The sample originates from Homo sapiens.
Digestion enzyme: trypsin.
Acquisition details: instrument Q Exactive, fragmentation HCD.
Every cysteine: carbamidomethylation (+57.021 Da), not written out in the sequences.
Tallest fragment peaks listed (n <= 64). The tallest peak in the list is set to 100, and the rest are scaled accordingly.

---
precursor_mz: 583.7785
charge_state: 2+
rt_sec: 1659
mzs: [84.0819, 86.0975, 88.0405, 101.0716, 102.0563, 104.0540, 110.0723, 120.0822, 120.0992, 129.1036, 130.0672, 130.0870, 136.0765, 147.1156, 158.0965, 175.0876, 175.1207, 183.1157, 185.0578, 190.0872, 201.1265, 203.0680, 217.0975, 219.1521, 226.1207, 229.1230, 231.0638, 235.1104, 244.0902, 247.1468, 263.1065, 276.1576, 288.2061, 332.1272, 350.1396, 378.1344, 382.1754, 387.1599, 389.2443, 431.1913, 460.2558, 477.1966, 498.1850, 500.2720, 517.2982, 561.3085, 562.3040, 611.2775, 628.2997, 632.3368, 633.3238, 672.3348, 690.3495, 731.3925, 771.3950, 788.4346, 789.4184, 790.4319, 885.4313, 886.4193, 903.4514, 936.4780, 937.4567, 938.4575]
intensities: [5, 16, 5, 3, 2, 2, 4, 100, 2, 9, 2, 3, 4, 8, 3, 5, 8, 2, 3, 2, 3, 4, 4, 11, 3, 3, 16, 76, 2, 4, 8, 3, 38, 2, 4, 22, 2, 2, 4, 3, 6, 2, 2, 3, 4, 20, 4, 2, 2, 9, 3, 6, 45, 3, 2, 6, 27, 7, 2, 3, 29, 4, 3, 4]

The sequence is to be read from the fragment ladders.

The neutral mass is 1165.542 Da for the 2+ precursor at m/z 583.7785.

y ions, from the C-terminus, starting at water plus a proton (19.018):
y1 175.1207: +156.1029 = R
y2 288.2061: +113.0854 = L/I
y4 460.2558: +172.0497 = perhaps D + G (order unknown)
y5 561.3085: +101.0527 = T
y6 690.3495: +129.0410 = E
y7 789.4184: +99.0689 = V
Last y ion to MH+: 377.13 = residues left unassigned

b ions read from the N-terminal end; the starting point is a proton (1.007):
b2 231.0638: +230.0565 = a mass that would fit D + D
b3 378.1344: +147.0706 = F

These singly charged ions give only part of the sequence: {230.0565}FVET{172.0497}LR. L is written for L/I.

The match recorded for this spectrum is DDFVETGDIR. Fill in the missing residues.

DD accounts for the 230.0565 gap (calc. 230.054).
GD accounts for the 172.0497 gap (calc. 172.048).
The whole peptide comes to 1165.525 Da, against 1165.542 measured.

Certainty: near certain
Annotation: [(86.10, "L/I immonium"), (88.04, "a1"), (102.06, "E immonium"), (120.08, "F immonium"), (158.10, "y1-NH3"), (175.12, "y1"), (201.13, "int. VE-CO"), (203.07, "a2"), (219.15, "int. FV-CO"), (229.12, "int. VE"), (231.06, "b2"), (235.11, "int. DF-CO"), (247.15, "int. FV"), (263.11, "int. DF"), (288.21, "y2"), (350.14, "a3"), (378.13, "b3"), (460.26, "y4"), (561.31, "y5"), (672.33, "y6-H2O"), (690.35, "y6"), (789.42, "y7")]